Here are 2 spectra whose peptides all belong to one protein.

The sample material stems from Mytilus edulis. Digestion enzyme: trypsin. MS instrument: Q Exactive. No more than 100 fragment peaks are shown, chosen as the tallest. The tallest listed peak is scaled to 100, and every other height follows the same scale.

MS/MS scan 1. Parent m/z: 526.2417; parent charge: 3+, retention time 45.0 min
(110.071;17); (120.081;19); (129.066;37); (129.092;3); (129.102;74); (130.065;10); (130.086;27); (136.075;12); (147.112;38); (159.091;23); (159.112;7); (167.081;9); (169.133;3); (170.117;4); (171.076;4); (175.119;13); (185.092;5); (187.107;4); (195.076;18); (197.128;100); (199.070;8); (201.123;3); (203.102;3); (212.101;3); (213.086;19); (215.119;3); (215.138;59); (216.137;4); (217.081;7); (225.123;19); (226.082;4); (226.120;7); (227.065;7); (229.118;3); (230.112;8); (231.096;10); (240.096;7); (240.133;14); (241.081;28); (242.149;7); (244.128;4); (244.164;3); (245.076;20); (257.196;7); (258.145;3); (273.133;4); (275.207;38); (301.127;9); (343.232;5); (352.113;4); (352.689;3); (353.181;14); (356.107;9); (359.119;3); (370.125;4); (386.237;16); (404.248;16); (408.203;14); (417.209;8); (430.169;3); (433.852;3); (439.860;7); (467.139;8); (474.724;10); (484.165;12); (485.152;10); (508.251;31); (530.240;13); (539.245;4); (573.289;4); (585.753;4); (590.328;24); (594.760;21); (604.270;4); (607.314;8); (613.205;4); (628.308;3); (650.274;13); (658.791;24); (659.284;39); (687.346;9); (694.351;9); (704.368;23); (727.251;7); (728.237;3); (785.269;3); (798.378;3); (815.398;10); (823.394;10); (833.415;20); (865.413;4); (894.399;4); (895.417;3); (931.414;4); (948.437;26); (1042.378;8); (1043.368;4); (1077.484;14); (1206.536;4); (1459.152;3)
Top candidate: EIQEEDENWEKK - 99%
Assigned peaks:
129.102	y(1)-H2O
215.138	a(2)
659.284	y(10)-NH3 2+
147.112	y(1)
275.207	y(2)
130.086	y(1)-NH3
948.437	y(7)
658.791	y(10)-H2O 2+
590.328	y(4)
704.368	y(5)
159.091	immonium W
594.760	y(9)-H2O 2+
245.076	internal-ED
833.415	y(6)
225.123	b(2)-H2O
386.237	y(3)-H2O
404.248	y(3)
353.181	b(3)-H2O
240.133	internal-EK-H2O
408.203	y(6)-H2O 2+
1077.484	y(8)
530.240	y(8)-H2O 2+
815.398	y(6)-H2O
474.724	y(7) 2+
687.346	y(5)-NH3
301.127	internal-NW
417.209	y(6) 2+
242.149	internal-IQ
227.065	internal-ED-H2O
217.081	internal-ED-CO
257.196	y(2)-H2O
273.133	internal-NW-CO
931.414	y(7)-NH3
1206.536	y(9)
539.245	y(8) 2+
352.689	y(5) 2+
430.169	internal-ENW
359.119	internal-DEN
258.145	internal-EK

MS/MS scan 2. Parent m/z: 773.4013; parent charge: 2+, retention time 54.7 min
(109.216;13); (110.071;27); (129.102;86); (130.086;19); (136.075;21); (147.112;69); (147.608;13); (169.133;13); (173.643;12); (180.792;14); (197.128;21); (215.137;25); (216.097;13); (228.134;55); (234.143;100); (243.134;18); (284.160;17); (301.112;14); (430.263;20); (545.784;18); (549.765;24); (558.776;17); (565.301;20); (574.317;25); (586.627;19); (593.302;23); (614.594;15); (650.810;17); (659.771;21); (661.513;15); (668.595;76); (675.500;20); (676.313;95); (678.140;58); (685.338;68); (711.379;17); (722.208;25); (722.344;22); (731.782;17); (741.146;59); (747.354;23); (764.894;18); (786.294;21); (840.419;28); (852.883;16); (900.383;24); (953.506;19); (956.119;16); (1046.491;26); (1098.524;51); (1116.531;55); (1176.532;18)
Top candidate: LNLDHLEHGSPVSK - 99%
Assigned peaks:
234.143	y(2)
129.102	y(1)-H2O
147.112	y(1)
228.134	b(2)
1116.531	b(10)
1098.524	b(10)-H2O
840.419	y(8)
110.071	immonium H
574.317	y(6)
549.765	b(10)-H2O 2+
593.302	b(5)
430.263	y(4)
953.506	y(9)
130.086	y(1)-NH3
764.894	p-NH3 2+
545.784	y(10) 2+
711.379	y(7)
558.776	b(10) 2+
284.160	internal-SPV

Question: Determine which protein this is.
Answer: Vacuolar protein sorting-associated protein 35 (MEDL_10912, A0A8S3QNE7).

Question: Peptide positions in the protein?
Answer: LNLDHLEHGSPVSK (387-400), EIQEEDENWEKK (549-560).

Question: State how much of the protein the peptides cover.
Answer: 26 of 799 amino acid residues (3%).